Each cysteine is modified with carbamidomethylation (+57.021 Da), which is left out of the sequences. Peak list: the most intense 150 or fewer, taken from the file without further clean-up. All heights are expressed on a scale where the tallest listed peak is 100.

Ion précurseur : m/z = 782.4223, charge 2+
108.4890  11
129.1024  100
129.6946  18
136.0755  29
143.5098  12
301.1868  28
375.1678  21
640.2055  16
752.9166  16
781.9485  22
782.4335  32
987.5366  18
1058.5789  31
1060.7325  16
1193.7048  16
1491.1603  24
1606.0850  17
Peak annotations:
mz,ion
129.1024,y1-H2O
136.0755,Y immonium
301.1868,y3
375.1678,b4-H2O
987.5366,y10
1058.5789,y11
Putative peptide: AGYTIADGISVKSPGK (low, 60%); or another sequence or form (low, 40%)
Measured neutral mass: 1562.830 Da

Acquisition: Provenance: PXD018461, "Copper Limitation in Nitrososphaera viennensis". The sample derives from Nitrososphaera viennensis EN76. Digestion enzyme: trypsin. Run on Q Exactive Plus. The software merged each recognised isotope cluster into one peak at charge 1.